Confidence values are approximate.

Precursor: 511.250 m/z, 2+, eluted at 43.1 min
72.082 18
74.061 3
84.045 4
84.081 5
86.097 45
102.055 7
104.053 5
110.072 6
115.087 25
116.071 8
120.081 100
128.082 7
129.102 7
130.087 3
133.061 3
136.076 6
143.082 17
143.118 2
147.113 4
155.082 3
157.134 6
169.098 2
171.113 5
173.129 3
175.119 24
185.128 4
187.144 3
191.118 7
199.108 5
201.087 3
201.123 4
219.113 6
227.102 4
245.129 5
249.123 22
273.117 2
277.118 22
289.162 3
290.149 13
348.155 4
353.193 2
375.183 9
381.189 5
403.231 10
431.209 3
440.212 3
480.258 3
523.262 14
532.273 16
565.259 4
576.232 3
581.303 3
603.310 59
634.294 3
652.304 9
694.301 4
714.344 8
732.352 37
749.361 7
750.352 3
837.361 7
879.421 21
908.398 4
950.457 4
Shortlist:
- AAFEAEIDR [very high]
PTMs: none | Elemental formula: C44H68N12O16 | Intensity explained: 69% | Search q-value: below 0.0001
Interpreted peaks:
84.05  immonium E-H2O
86.10  immonium L/I
102.06  immonium E
115.09  a(2)
120.08  immonium F
143.08  b(2)
175.12  y(1)
191.12  AF-CO internal
201.09  EA internal
219.11  AF internal
249.12  FE-CO internal
273.12  y(2)-NH3
277.12  FE internal
290.15  b(3)
348.16  AFE internal
403.23  y(3)
431.21  y(7)-H2O++
440.21  y(7)++
532.27  y(4)
603.31  y(5)
714.34  b(7)-H2O
732.35  b(7)
879.42  y(7)
950.46  y(8)
Probable co-eluting peptide: VSGHVTISPEGSGFR, 3+, precursor 510.59. Ions: b(4) 381.19, b(5) 480.26, y(5) 523.26, b(6) 581.30, y(6) 652.30, y(7) 749.36

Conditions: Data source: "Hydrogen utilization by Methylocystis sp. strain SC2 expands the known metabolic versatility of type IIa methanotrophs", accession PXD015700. The analysed material came from Methylocystis hydrogenophila. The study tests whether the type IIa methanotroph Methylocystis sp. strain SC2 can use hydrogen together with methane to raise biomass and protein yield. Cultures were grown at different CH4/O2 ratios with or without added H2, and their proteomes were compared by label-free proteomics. The sample: strain: SC2; material: cells. Proteins were cut into peptides with trypsin. The mass spectrometer was Q Exactive.